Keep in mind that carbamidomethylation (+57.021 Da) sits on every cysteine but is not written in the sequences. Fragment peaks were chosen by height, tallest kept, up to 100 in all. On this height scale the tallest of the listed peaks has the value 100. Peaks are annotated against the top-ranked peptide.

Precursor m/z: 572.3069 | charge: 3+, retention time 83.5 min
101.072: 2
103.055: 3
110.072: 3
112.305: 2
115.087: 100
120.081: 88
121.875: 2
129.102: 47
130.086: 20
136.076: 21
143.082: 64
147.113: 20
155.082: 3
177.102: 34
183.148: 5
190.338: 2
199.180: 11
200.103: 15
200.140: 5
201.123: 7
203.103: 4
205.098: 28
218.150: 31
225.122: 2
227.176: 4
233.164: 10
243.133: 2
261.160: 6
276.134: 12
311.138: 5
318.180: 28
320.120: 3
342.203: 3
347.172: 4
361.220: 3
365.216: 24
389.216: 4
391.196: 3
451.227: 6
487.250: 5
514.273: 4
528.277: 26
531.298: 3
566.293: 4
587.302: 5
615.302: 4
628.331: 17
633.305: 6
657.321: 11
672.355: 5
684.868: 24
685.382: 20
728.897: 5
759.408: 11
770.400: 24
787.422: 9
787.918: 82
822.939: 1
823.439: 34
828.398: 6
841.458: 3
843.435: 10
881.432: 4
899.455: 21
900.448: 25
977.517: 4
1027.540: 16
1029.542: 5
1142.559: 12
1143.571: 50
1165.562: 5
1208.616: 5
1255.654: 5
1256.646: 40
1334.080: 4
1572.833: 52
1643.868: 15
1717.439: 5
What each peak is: 147.113: y1 +K; 218.150: y2 +A; 365.216: y3 +F; 528.277: y4 +Y; 657.321: y5 +E; 770.400: y6 +L; 899.455: y7 +E; 1027.540: y8 +K; 514.273: y8^2+; 1142.559: y9 +D; 1255.654: y10 +L; 628.331: y10^2+; 684.868: y11^2+ +L; 1572.833: y13 +GF; 1643.868: y14 +A; 143.082: b2 +AA; 200.103: b3 +G; 347.172: b4 +F; 129.102: y1-H2O; 130.086: y1-NH3; 200.140: y2-H2O; 201.123: y2-NH3; 881.432: y7-H2O; 115.087: a2; 566.293: parent-H2O^3+; 177.102: int(GF-CO); 199.180: int(LL-CO); 205.098: int(GF); 225.122: int(EL-H2O); 227.176: int(LL); 233.164: int(FL-CO); 243.133: int(EL); 261.160: int(FL); 276.134: int(AGF); 311.138: int(YF); 318.180: int(GFL); 342.203: int(LLD); 389.216: int(AGFL); 120.081: Imm-F; 136.076: Imm-Y
Sequence: AAGFLLDKELEYFAK
Posterior probability: 99%
Calculated monoisotopic mass: 1713.8978 Da; Precursor mass error: +0.6 ppm; Backbone bonds with an ion: 14 of 14; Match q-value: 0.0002

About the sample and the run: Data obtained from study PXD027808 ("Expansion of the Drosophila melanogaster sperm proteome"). The origin of the sample is Drosophila melanogaster. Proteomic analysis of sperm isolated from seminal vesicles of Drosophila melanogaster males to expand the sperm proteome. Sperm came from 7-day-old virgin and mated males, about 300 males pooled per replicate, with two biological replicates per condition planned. The protein sample was treated with trypsin for digestion. Tandem mass spectra were obtained on Q Exactive.